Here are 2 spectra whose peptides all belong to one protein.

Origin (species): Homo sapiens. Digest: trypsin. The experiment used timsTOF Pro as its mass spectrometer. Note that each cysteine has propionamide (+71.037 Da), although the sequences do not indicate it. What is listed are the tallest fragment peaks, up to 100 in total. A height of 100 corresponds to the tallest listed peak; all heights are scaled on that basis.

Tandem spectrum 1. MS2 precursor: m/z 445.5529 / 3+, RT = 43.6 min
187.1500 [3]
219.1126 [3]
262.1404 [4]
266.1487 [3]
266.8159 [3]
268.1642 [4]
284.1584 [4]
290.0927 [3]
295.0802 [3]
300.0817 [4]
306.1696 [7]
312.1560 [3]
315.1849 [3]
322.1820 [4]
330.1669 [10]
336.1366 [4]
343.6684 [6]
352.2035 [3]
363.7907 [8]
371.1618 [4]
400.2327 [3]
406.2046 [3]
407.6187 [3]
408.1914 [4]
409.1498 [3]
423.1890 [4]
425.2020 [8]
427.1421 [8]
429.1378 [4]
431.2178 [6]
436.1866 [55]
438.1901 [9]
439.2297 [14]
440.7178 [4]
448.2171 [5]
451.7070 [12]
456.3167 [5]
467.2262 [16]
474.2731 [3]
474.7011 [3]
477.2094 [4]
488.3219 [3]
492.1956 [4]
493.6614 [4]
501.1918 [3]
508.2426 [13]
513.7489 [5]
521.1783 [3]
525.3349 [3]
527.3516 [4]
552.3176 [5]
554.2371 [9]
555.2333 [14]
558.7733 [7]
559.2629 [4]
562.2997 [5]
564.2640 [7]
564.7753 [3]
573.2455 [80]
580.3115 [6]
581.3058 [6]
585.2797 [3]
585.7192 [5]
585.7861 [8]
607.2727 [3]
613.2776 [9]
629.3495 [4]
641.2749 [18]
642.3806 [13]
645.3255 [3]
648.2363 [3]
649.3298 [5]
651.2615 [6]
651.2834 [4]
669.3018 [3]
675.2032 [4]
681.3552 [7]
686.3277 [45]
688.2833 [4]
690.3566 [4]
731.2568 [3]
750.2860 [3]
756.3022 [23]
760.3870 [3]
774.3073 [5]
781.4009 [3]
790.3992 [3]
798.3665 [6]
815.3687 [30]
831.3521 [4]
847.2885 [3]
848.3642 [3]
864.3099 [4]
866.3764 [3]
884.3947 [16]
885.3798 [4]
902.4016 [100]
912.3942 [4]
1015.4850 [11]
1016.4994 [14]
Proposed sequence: FATLSELHCDK
Probability: 0.99
Peak labels: y7 902.40; y4 573.25; y3 436.19; y5 686.33; y6 815.37; y7-H2O 884.39; internal SELH 467.23; y4-H2O 555.23; y8²⁺ 508.24; y7²⁺ 451.71; y8 1015.49; internal LSE 330.17; internal ELHC 554.24; y10-NH3²⁺ 585.79; internal HCD 427.14; y9²⁺ 558.77; y5²⁺ 343.67; b6 649.33; y7-NH3 885.38; y2 262.14; y6²⁺ 408.19; b2 219.11; internal LSE-H2O 312.16; y5-NH3 669.30; y10-H2O²⁺ 585.28

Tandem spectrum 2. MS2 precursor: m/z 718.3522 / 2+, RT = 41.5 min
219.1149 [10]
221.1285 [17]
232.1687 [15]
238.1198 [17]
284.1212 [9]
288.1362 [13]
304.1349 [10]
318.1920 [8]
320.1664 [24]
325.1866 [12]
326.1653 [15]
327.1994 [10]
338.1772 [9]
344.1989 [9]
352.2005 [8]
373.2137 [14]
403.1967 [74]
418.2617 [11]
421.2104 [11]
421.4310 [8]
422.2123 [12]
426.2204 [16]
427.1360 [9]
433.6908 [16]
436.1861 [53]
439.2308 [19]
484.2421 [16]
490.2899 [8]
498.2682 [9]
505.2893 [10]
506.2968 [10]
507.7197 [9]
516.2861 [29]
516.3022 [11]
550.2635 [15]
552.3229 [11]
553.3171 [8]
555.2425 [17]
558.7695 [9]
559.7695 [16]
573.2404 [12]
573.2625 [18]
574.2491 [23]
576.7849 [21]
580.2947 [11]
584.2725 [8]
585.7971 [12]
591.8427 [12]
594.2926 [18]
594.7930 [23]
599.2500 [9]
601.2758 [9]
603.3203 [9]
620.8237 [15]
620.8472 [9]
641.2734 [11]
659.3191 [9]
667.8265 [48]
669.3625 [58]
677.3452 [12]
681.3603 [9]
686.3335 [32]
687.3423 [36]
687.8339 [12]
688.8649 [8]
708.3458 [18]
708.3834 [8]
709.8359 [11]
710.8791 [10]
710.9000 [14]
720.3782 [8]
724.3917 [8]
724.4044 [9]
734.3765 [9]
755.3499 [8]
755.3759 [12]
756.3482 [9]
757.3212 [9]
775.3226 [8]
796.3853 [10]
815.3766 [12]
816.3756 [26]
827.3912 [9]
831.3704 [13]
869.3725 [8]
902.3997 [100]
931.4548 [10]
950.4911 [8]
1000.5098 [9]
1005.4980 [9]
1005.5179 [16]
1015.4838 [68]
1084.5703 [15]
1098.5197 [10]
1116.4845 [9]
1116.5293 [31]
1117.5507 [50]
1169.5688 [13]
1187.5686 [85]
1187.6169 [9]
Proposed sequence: TFATLSELHCDK
Probability: 0.99
Peak labels: y7 902.40; y10 1187.57; b4-H2O 403.20; y8 1015.48; y3 436.19; y11²⁺ 667.83; y5 686.33; y9 1116.53; b5-H2O 516.29; b3 320.17; y10²⁺ 13C 594.79; y10²⁺ 594.29; y4-H2O 555.24; a2 221.13; y9-NH3²⁺ 550.26; y10-H2O 1169.57; y6 815.38; y4 573.24; parent-NH3²⁺ 709.84; b4 421.21; internal FA 219.11; y9-H2O 1098.52; internal HCD 427.14; b6-H2O 603.32; y11-NH3²⁺ 659.32; y9²⁺ 558.77; b9 1000.51

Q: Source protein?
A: Hemoglobin subunit beta (HBB, P68871).

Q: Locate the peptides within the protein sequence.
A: TFATLSELHCDK (85-96), FATLSELHCDK (86-96).

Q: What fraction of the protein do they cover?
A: Sequence coverage is 8% (12 of 147 residues).